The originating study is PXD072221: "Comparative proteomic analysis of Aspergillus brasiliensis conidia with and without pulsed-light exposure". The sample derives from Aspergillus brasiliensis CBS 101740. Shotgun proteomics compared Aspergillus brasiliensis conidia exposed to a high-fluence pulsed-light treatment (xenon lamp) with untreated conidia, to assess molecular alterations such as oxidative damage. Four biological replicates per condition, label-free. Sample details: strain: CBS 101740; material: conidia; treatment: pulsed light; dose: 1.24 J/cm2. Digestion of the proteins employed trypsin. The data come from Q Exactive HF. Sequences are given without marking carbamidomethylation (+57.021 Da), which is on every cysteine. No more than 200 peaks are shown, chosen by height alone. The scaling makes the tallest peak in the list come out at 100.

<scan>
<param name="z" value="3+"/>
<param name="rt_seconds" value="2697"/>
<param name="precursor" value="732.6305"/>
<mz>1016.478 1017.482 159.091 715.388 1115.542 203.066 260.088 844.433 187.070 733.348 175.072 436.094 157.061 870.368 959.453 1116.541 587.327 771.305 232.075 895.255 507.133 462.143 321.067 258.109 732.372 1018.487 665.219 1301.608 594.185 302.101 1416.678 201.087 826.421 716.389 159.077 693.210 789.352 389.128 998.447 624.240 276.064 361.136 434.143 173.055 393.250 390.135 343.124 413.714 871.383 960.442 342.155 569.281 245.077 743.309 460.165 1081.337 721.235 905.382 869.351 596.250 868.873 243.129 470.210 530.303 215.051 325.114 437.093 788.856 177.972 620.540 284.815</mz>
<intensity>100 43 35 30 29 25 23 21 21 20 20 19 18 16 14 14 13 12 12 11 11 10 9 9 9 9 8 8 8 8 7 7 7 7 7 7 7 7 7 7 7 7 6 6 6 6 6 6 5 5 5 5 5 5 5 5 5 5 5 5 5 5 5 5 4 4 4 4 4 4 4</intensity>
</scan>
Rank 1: SDGEACCDWVGDEGAGHFVK (99%)
Precursor mass error: +0.6 ppm; Bond coverage: 15 of 19; Protein match: 6-phosphogluconate dehydrogenase, decarboxylating (ASPBRDRAFT_70964, A0A1L9V0W5); Precursor neutral mass: 2194.870 Da; Residues whose order the peaks leave open: S1-D2, G14-A15, F18-K20
What each peak is:
159.077 internal GE-CO
159.091 W immonium
173.055 internal DG
175.072 a2
187.070 internal GE
201.087 internal EA
203.066 b2
232.075 internal AC
245.077 internal DE
258.109 internal GEA
260.088 b3
276.064 internal CD
321.067 internal CC
342.155 internal GHF
361.136 a4
389.128 b4
393.250 y3
413.714 y8-H2O²⁺
436.094 internal CCD
437.093 internal CCD M+1
460.165 b5
462.143 internal CDW
507.133 internal ACCD
530.303 y4
587.327 y5
715.388 y7
716.389 y7 M+1
788.856 y14²⁺
789.352 y14²⁺ M+1
826.421 y8-H2O
844.433 y8
868.873 y15²⁺
895.255 b8
959.453 y9
1016.478 y10
1017.482 y10 M+1
1018.487 y10 M+2
1081.337 b9
1115.542 y11
1116.541 y11 M+1
1301.608 y12
1416.678 y13